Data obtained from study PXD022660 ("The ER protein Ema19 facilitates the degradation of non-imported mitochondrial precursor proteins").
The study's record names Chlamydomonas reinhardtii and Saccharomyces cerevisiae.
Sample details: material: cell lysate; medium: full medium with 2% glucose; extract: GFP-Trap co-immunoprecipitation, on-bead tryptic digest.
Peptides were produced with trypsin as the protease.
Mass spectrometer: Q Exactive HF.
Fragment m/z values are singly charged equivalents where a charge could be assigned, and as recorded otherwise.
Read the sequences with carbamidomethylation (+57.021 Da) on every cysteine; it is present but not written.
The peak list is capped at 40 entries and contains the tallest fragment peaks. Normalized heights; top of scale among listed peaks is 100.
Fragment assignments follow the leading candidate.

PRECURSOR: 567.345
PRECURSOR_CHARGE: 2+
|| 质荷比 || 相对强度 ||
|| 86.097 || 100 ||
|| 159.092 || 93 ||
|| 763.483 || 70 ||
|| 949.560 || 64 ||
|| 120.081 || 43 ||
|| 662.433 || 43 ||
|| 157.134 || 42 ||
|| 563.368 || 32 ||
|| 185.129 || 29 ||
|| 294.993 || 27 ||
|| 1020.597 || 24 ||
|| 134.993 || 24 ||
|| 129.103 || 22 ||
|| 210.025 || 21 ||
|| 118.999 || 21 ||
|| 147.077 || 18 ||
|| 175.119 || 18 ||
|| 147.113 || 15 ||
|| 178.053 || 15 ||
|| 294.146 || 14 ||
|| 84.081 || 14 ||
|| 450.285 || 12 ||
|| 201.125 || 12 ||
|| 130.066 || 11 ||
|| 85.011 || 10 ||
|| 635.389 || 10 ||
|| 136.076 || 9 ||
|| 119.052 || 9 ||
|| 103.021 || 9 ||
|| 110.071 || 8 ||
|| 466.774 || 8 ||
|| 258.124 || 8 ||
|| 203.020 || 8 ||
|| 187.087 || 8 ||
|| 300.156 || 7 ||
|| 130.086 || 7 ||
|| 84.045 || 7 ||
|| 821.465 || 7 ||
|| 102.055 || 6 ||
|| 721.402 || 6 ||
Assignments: 84.081 = K-NH3 immonium; 86.097 = L/I immonium; 120.081 = F immonium; 129.103 = y1-H2O; 130.086 = y1-NH3; 147.113 = y1; 157.134 = a2; 159.092 = W immonium; 185.129 = b2; 201.125 = int. TV; 258.124 = int. AW; 450.285 = y3; 466.774 = y7-NH3++; 563.368 = y4; 662.433 = y5; 763.483 = y6; 949.560 = y7; 1020.597 = y8
Putative IDs: {"IAWTVLFRK": 0.99}
PTMs: none | Elemental formula: C56H88N14O11 | Cleavages seen: 7 of 8 | Order not shown by the fragments: F7-R8